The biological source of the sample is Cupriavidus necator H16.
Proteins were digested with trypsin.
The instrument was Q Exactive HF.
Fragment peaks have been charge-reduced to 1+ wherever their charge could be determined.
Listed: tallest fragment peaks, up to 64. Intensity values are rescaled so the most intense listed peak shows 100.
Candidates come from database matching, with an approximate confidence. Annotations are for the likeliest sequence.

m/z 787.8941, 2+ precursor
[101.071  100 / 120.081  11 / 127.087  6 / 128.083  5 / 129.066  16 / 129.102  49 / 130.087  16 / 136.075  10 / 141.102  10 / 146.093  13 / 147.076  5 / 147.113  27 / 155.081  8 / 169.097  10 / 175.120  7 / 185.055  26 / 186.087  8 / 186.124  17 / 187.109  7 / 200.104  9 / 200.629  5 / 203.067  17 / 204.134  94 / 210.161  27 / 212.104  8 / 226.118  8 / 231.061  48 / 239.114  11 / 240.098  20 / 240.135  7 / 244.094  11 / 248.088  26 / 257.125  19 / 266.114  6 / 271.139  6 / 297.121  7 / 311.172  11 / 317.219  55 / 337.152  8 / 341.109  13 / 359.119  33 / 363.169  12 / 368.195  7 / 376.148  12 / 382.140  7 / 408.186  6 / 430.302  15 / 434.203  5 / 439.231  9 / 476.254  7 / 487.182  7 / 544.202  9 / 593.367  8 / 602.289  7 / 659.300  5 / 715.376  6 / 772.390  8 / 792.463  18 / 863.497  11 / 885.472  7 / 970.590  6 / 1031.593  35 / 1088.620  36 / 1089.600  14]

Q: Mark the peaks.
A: y1+ (147.113), y2+ (204.134), y3+ (317.219), y4+ (430.302), y5+ (593.367), y7+ (792.463), y8+ (863.497), y10+ (1031.593), y11+ (1088.620), b2+ (231.061), b3+ (359.119), b4+ (487.182), b5+ (544.202), y1-H2O+ (129.102), y1-NH3+ (130.087), y2-H2O+ (186.124), y2-NH3+ (187.109), b3-H2O+ (341.109), a2+ (203.067), GP-CO internal (127.087), PA-CO internal (141.102), GP internal (155.081), PA internal (169.097), QG internal (186.087), AQ internal (200.104), GPA internal (226.118), PAA internal (240.135), DQ internal (244.094), QQ internal (257.125), AAQ internal (271.139), PAAA internal (311.172), AQY internal (363.169), AAQY internal (434.203), PAAAQ internal (439.231), AQYI internal (476.254), imm(Q) (101.071), imm(Y) (136.075)

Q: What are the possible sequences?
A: {"DDQQGPAAAQYIIGK": "99%"}

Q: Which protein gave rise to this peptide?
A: ABC-type transporter, periplasmic component: HAAT family (livK1, Q0K8G3), residues 146 to 160.

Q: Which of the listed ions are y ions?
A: y1, y2, y3, y4, y5, y7, y8, y10 and y11.